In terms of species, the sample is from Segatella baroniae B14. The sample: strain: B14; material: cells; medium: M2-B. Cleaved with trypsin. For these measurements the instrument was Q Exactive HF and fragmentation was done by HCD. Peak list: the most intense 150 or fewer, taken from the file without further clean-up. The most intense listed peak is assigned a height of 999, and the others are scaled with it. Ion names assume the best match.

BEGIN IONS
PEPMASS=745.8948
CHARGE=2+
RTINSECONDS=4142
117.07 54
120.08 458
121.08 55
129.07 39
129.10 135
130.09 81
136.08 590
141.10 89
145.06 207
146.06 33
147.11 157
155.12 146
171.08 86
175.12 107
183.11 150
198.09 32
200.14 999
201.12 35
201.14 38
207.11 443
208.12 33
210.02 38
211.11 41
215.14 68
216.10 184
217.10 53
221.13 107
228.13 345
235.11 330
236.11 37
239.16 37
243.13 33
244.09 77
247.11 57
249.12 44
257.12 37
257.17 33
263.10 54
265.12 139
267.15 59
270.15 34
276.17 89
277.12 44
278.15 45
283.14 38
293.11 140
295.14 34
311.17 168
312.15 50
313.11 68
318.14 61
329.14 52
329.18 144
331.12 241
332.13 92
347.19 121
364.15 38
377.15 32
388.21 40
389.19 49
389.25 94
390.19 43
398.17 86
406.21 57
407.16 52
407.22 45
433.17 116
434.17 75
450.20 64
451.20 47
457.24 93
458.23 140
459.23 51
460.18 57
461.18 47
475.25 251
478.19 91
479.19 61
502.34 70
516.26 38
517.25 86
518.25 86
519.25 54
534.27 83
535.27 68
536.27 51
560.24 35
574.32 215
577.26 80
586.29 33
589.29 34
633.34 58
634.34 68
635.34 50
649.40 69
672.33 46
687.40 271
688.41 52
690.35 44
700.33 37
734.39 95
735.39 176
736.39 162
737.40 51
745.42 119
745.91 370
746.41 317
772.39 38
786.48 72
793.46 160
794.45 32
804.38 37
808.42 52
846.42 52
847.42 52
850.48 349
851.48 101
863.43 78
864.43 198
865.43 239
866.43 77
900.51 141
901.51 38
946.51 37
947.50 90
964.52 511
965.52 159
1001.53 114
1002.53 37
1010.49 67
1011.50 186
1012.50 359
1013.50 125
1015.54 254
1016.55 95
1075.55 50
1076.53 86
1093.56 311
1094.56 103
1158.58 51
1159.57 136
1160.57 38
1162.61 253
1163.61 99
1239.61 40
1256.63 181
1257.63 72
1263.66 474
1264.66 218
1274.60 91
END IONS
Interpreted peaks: 200.14 (a2), 1263.66 (y11), 120.08 (immonium F), 228.13 (b2), 687.40 (y6), 1015.54 (y9), 1162.61 (y10), 475.25 (y4), 1264.66 (y11 13C), 574.32 (y5), 311.17 (b3-18), 147.11 (y1), 329.18 (b3), 900.51 (y8), 458.23 (y4-17), 129.10 (y1-18), 347.19 (y3), 1163.61 (y10 13C), 1016.55 (y9 13C), 457.24 (y4-18), 478.19 (internal TFDN), 130.09 (y1-17), 479.19 (internal TFDN 13C), 121.08 (immonium F 13C), 329.14 (internal DNV), 688.41 (y6 13C), 459.23 (y4-17 13C), 312.15 (b3-17), 211.11 (b2-17), 201.14 (a2 13C), 901.51 (y8 13C), 377.15 (internal FDN)
Sequence: NITFDNVLVQAEK
Assignment confidence: 99%
Not ruled out: none
Formula: C66H107N17O22 | Calculated monoisotopic mass: 1489.7777 Da | Precursor mass error: -1.8 ppm | Backbone bonds with an ion: 9 of 12 | Protein: Glycoside hydrolase, family 28 (PBR_0128, D8DXU3) | Protein's organism: Segatella baroniae | Order not shown by the fragments: N1-I2, N6-V7, A11-E12
Likely interfering peptide: SFYENGGSFLLTR, charge 2, m/z 745.87; its peaks: 175.12 (y1), 235.11 (b2), 276.17 (y2), 389.25 (y3), 398.17 (b3), 502.34 (y4), 649.40 (y5), 793.46 (y7), 850.48 (y8), 964.52 (y9), 1093.56 (y10), 1256.63 (y11)